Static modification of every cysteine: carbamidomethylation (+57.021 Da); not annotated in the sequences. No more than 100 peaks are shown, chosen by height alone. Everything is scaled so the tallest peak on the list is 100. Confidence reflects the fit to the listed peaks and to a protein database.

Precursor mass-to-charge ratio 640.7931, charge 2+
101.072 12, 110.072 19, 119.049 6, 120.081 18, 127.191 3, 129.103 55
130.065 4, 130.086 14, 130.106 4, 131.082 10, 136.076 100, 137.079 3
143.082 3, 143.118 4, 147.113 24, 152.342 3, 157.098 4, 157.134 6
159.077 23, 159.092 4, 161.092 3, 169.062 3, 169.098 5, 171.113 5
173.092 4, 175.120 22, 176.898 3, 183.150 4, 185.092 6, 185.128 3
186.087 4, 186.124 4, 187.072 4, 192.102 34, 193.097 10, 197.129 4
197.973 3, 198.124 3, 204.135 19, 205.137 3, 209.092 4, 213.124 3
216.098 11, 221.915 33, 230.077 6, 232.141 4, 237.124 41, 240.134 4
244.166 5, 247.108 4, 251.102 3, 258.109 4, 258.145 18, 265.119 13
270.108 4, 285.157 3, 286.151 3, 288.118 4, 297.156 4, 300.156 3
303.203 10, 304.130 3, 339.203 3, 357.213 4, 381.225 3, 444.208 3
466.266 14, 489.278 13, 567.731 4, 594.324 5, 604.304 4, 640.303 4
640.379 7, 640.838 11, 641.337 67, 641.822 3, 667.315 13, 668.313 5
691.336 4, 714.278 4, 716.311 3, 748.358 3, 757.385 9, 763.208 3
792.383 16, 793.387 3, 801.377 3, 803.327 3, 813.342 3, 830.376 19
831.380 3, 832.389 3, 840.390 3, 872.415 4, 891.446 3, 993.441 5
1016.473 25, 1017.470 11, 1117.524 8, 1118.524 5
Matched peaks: {"147.113": "y1", "204.135": "y2", "303.203": "y3", "466.266": "y4", "594.324": "y5", "757.385": "y6", "872.415": "y7", "1016.473": "y9", "1117.524": "y10", "265.119": "b2", "129.103": "y1-H2O", "130.086": "y1-NH3", "186.124": "y2-H2O", "247.108": "b2-H2O", "304.130": "b3-H2O", "237.124": "a2", "101.072": "imm Q", "136.076": "imm Y", "130.106": "y1-H2O iso1", "137.079": "imm Y iso1", "205.137": "y2 iso1", "1017.470": "y9 iso1", "1118.524": "y10 iso1"}
Ranking:
1. YTGSDYQYVGK (prob. 99%)
Calculated mass: 1279.5721 Da
Precursor error: -0.3 ppm
Intensity explained: 41%
Order taken from the database: G3-S4
Probable co-eluting peptide: DATYYSYQNR, 2+, precursor 640.78. Ions: y1 175.120, b2 187.072, b3 288.118, y5 667.315, y6 830.376, y7 993.441

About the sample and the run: The material is from Homo sapiens. Recorded for this sample: material: bladder tissue; method: LC-MS/MS, Q Exactive HF. Tandem mass spectra were obtained by HCD.